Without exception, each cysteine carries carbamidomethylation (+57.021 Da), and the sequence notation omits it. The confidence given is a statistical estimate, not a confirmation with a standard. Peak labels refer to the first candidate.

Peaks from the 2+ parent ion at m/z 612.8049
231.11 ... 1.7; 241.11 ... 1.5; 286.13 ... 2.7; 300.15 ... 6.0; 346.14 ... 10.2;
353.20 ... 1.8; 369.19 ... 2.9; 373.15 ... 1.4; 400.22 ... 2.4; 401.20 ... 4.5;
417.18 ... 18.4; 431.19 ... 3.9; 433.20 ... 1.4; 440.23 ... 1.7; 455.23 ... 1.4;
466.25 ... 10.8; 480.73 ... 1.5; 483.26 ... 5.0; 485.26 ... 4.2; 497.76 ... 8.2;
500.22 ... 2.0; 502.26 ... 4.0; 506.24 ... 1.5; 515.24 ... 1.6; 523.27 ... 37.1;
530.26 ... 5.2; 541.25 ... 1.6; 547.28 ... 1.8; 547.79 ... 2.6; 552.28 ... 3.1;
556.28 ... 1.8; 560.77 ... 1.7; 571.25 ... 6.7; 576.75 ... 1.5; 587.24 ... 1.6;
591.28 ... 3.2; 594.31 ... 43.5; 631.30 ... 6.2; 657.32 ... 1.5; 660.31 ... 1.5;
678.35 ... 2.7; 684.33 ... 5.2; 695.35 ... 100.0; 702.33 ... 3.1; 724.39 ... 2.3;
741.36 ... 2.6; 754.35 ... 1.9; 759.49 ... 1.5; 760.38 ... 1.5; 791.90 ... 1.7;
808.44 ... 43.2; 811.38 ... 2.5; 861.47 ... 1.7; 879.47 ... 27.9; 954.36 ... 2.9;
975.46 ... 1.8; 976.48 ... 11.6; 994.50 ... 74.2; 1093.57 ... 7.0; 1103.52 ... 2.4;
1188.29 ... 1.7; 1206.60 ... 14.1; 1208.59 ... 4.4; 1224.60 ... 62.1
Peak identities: y(3) +GHR at 369.19, y(4) +P at 466.25, y(5) +G at 523.27, y(6) +A at 594.31, y(7) +T at 695.35, y(8) +L at 808.44, y(9) +A at 879.47, y(9) 2+ at 440.23, y(10) +D at 994.50, y(10) 2+ at 497.76, y(11) +V at 1093.57, y(11) 2+ at 547.28, b(2) +MV at 231.11, b(3) +D at 346.14, b(4) +A at 417.18, b(5) +L at 530.26, b(6) +T at 631.30, b(7) +A at 702.33, y(5)-NH3 at 506.24, y(9)-H2O at 861.47, y(10)-H2O at 976.48, b(7)-H2O at 684.33, b(8)-H2O at 741.36, a(5) at 502.26, prec at 1224.60, int DAL at 300.15, int DALT at 401.20
Ranking:
- MVDALTAGPGHR, 0.99
Elemental formula: C51H85N17O16S | Calculated monoisotopic mass: 1223.6081 Da | Cleavages seen: 9 of 11 | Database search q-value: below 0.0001 | Protein: Mitochondrial chaperone BCS1 (PDIGIT_LOCUS13510, A0A9W4URX3) | Location: 466-477 | Species: Periconia digitata | Measured neutral mass: 1223.595 Da

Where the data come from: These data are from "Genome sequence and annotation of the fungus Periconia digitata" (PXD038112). The sample material stems from Periconia digitata. Experimental condition: strain: Y3 (CNCM I-4278); material: mycelium. Proteins were digested with trypsin. Instrument for these spectra: timsTOF Pro.